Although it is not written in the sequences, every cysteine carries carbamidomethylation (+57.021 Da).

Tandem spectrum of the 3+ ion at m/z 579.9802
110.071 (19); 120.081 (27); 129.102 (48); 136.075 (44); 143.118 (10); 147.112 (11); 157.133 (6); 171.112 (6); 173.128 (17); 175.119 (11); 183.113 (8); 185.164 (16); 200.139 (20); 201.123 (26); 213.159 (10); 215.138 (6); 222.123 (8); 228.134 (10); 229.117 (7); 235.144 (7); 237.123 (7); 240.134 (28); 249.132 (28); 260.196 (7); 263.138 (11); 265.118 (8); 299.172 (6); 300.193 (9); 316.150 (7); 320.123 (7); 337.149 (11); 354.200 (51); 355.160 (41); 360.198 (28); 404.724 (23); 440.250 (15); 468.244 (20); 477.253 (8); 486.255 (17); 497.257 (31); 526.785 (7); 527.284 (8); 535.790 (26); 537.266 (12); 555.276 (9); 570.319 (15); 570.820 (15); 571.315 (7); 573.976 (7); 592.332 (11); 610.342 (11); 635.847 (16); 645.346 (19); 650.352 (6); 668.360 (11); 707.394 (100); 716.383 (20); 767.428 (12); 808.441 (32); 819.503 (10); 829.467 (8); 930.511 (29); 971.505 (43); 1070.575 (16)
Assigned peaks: {"175.12": "y1 +R", "360.20": "y4 +GAG", "497.26": "y5 +H", "249.13": "y5^2", "610.34": "y6 +L", "707.39": "y7 +P", "354.20": "y7^2", "808.44": "y8 +T", "404.72": "y8^2", "971.51": "y9 +Y", "486.26": "y9^2", "1070.58": "y10 +V", "535.79": "y10^2", "592.33": "y11^2 +I", "635.85": "y12^2 +S", "240.13": "b2 +[Gln->pyro-Glu]-QK", "355.16": "b3 +D", "468.24": "b4 +L", "555.28": "b5 +S", "668.36": "b6 +I", "767.43": "b7 +V", "477.25": "y9-H2O^2", "526.79": "y10-H2O^2", "222.12": "b2-H2O", "337.15": "b3-H2O", "537.27": "b5-H2O", "650.35": "b6-H2O", "440.25": "a4", "527.28": "a5", "573.98": "parent-H2O^3", "173.13": "int LS-CO", "183.11": "int LS-H2O", "185.16": "int IV-CO", "201.12": "int LS", "213.16": "int IV", "229.12": "int DL", "235.14": "int VY-CO", "237.12": "int YT-CO", "263.14": "int VY", "265.12": "int YT", "300.19": "int SIV", "316.15": "int DLS", "110.07": "immonium H", "136.08": "immonium Y"}
Best hit: [Gln->pyro-Glu]-QKDLSIVYTPLHGAGR 0.99
Mods: cyclisation to pyroglutamate on the N-terminus
Calculated mass: 1736.9210 Da
Precursor mass error: -1.3 ppm
Matched intensity: 75%
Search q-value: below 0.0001
Neutral mass: 1736.919 Da
Residues whose order the peaks leave open: Q1-K2, G13-G15

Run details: Protease for the digest: trypsin. Acquisition details: instrument Orbitrap Exploris 480, fragmentation HCD.